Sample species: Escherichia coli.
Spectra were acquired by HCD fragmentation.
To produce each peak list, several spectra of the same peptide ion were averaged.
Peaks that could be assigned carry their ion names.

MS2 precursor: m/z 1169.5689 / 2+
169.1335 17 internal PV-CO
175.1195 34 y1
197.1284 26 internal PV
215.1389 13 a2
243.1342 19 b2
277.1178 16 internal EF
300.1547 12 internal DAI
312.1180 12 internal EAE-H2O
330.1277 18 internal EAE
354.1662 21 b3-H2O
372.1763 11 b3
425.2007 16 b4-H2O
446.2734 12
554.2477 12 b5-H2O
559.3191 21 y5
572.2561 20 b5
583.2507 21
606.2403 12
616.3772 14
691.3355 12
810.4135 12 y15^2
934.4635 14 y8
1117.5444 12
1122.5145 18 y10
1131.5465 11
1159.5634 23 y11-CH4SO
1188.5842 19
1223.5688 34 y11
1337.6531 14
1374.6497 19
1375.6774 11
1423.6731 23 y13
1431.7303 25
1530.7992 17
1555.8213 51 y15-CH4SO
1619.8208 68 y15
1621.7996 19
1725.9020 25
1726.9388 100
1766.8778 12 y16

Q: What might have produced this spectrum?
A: EIEAEFPVSITGMLM[+15.9949]DAIEAR (95%)

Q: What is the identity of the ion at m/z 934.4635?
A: m/z 934.4635 is due to y8, that is, the last 8 residues (LMDAIEAR), charge 1+.

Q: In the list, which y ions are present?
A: y1, y5, y8, y10, y11, y13, y15 and y16.

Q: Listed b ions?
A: b2, b3 and b5.